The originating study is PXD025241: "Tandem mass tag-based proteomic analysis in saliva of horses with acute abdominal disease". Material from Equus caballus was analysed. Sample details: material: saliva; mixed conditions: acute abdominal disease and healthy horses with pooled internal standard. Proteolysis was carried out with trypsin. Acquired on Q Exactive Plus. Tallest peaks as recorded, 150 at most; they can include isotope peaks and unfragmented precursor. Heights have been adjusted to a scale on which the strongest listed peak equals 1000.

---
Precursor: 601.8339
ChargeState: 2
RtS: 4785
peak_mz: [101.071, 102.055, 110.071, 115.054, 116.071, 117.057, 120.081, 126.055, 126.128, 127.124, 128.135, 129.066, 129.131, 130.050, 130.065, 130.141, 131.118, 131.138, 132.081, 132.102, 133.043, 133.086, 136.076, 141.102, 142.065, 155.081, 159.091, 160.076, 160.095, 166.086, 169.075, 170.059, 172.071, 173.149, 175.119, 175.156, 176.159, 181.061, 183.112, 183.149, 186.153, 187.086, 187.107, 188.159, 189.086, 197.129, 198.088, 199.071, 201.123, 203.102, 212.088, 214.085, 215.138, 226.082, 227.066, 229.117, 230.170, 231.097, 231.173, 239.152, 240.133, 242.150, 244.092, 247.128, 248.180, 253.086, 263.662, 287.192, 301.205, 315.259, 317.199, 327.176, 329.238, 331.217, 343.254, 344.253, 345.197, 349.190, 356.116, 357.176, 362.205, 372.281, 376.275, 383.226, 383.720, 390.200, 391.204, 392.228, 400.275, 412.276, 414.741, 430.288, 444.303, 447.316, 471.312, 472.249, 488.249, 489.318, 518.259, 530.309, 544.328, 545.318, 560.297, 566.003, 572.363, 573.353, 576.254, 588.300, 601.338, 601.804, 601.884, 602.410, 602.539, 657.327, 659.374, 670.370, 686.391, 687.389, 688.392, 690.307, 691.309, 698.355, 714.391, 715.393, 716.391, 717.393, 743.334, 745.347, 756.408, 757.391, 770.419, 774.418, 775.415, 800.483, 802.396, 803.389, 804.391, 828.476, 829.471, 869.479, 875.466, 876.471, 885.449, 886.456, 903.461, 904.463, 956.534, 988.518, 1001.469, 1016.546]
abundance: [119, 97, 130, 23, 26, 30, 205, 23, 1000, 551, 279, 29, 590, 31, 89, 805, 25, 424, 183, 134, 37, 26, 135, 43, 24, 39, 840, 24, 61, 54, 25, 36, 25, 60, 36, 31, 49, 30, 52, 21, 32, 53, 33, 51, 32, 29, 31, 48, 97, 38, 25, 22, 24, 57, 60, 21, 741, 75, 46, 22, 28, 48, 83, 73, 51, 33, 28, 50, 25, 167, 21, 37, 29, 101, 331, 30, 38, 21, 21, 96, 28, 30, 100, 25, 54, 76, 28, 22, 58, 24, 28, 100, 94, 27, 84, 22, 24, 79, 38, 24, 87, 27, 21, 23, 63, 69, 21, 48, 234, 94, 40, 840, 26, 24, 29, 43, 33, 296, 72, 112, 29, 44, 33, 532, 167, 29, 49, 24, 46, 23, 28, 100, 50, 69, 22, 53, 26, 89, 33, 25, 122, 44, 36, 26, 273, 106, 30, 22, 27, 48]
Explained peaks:
mz,ion
132.102,y1+ +L
247.128,y2+ +D
343.254,b1+ +[TMT6plex]-I
430.288,b2+ +S
544.328,b3+ +N
715.393,b5+ +GN
828.476,b6+ +I
956.534,b7+ +Q
229.117,y2-H2O+
357.176,y3-H2O+
412.276,b2-H2O+
315.259,a1+
800.483,a6+
101.071,immonium Q
230.170,whole tag
126.128,reporter ion
127.124,reporter ion
128.135,reporter ion
129.131,reporter ion
130.141,reporter ion
131.138,reporter ion
231.173,whole tag iso1
716.391,b5+ iso1
717.393,b5+ iso2
Candidates: {"[TMT6plex]-ISNGNIQDL": 0.99}
Chemical formula: C48[13C]4H88N13[15N]O18 | Calculated mass: 1201.6506 Da | Matched intensity: 44% | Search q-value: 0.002 | Precursor neutral mass: 1201.653 Da | Termini: one end was not made by the enzyme